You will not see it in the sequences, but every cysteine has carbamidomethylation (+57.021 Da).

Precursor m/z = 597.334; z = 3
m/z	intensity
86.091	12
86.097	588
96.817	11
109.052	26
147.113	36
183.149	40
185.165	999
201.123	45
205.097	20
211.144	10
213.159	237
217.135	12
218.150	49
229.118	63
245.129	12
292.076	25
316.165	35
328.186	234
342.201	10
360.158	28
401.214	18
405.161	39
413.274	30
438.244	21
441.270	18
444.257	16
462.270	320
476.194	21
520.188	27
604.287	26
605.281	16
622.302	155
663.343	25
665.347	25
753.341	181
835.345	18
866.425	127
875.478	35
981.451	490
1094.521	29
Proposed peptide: KAYVVGEGALIHELYK
Match confidence: 0.60
Next best: something unlisted (prob. 0.40)
Precursor neutral mass: 1788.980 Da
Peaks accounted for: 147.113 is y1, 462.270 is b4, 875.478 is b9, 444.257 is b4-H2O, 86.097 is immonium L/I
Looks chimeric with: VIDLMCPFAK (2+, m/z 597.31): 213.159 is b2, 218.150 is y2, 328.186 is b3, 441.270 is b4, 622.302 is y5, 753.341 is y6, 866.425 is y7, 981.451 is y8

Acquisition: Species: Escherichia coli. The protein sample was treated with trypsin for digestion. Acquisition details: instrument Q Exactive Plus, fragmentation HCD.